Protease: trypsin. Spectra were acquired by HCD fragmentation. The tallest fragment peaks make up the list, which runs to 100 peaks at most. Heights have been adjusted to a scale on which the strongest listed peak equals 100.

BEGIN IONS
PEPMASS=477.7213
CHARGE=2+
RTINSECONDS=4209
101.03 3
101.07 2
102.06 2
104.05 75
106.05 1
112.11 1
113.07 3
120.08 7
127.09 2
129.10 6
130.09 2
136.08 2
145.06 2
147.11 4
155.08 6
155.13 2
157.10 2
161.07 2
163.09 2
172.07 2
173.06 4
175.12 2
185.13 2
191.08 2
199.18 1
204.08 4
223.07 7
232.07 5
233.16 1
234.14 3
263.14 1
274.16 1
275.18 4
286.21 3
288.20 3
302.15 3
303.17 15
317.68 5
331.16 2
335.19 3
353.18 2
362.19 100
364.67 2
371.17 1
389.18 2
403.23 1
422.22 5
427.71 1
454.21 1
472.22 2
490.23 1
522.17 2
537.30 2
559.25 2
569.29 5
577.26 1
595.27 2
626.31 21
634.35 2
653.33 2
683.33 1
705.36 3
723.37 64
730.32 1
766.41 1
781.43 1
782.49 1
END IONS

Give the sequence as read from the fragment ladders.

The neutral mass calculated from the precursor m/z 477.7213 and charge 2+ is 953.428 Da.

y series, read from the C-terminus, starting from water plus a proton (19.018):
y1 147.11: +128.09 = K
y2 234.14: +87.03 = S
y3 335.19: +101.05 = T
y4 422.22: +87.03 = S
y5 569.29: +147.07 = F
y6 626.31: +57.02 = G
y7 723.37: +97.06 = P
Remaining mass between the last y ion and MH+: 231.07 = a mass that would fit A + C(+57.02)

b series | from N-terminus | start H+ (1.007):
b1 101.03: +100.02 = G with the terminal +43.01
b2 232.07: +131.04 = M

Result: [+43.0058]-GMPGFSTSK, 953.428 Da (calculated).

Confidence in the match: 0.99
Marked peaks: [(147.11, "y_1"), (234.14, "y_2"), (335.19, "y_3"), (422.22, "y_4"), (569.29, "y_5"), (626.31, "y_6"), (723.37, "y_7"), (362.19, "y_7^2"), (427.71, "y_8^2"), (101.03, "b_1"), (232.07, "b_2"), (129.10, "y_1-18"), (130.09, "y_1-17"), (705.36, "y_7-18"), (353.18, "y_7-18^2"), (204.08, "a_2"), (127.09, "internal PG-28"), (155.08, "internal PG"), (302.15, "internal PGF"), (389.18, "internal PGFS"), (490.23, "internal PGFST"), (577.26, "internal PGFSTS"), (104.05, "M immonium"), (120.08, "F immonium")]